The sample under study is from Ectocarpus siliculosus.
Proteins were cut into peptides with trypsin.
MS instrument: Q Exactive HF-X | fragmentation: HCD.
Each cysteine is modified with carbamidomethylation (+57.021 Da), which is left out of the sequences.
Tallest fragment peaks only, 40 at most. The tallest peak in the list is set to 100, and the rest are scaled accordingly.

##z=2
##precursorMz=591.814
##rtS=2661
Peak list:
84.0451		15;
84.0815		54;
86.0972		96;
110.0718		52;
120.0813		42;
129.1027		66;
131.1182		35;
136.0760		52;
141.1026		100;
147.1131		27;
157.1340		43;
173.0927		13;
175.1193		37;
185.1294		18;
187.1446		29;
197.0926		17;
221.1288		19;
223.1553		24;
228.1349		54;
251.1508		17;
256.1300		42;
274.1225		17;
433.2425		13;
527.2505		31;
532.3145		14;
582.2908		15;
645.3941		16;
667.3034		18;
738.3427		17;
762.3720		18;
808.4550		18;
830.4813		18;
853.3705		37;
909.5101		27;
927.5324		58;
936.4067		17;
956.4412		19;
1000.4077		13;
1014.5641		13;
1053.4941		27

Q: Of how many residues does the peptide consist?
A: Length: 10 residues.

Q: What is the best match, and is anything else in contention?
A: LCTYIVNTAK [almost certain]

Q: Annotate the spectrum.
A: imm. K-NH3 84.0815, imm. L/I 86.0972, y1-H2O 129.1027, imm. Y 136.0760, y1 147.1131, b2 274.1225, y4 433.2425, y5 532.3145, y6 645.3941, y7 808.4550, y8 909.5101